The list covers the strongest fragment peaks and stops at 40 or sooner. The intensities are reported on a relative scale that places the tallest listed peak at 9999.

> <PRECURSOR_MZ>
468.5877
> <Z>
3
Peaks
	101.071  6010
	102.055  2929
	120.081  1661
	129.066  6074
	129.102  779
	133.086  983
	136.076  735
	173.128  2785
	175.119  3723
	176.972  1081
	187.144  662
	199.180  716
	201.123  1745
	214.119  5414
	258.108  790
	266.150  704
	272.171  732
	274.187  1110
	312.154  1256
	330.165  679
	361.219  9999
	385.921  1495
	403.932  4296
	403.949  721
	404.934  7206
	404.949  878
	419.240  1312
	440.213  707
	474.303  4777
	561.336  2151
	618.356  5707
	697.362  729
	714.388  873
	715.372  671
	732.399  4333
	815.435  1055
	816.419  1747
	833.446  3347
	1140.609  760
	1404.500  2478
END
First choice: GAESLLTNGSISVR, high
Modified residues: none | Elemental formula: C58H102N18O22 | Monoisotopic mass: 1402.7416 Da | Precursor error: -0.2 ppm | Explained intensity: 65% | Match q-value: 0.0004 | Species: Synechocystis sp.
Ions assigned: y1 = 175.12, y2 = 274.19, y3 = 361.22, y4 = 474.30, y5 = 561.34, y6 = 618.36, y7 = 732.40, y8 = 833.45, b2 = 129.07, b3 = 258.11, y7-18 = 714.39, y7-17 = 715.37, y8-18 = 815.44, y8-17 = 816.42, b5-18 = 440.21, a2 = 101.07, int SL-28 = 173.13, int SL = 201.12, int ESL-18 = 312.15, int ESL = 330.17, Imm-E = 102.06

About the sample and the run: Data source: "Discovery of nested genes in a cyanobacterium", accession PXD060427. The biological source of the sample is Synechocystis sp. PCC 6803. High-density culture, rhamnose induction 24 h, bead lysis, DDM solubilisation, anti-FLAG M2 co-IP, FLAG peptide elution; Lys-C/trypsin digestion, StageTip cleanup; EASY-nLC 1200 C18 36 min gradient, Q Exactive HF DDA top7 HCD. Sample conditions: strain: PCC 6803 wild type; material: cells; genotype: wild type carrying rhamnose-inducible FLAG-tagged protein plasmid; medium: CD medium, high-density cultivation; time: 24 h after rhamnose induction; extract: anti-FLAG co-immunoprecipitation eluate. The protein sample was treated with trypsin for digestion. Spectrometer: Q Exactive HF. Fragment m/z values are singly charged equivalents where a charge could be assigned, and as recorded otherwise.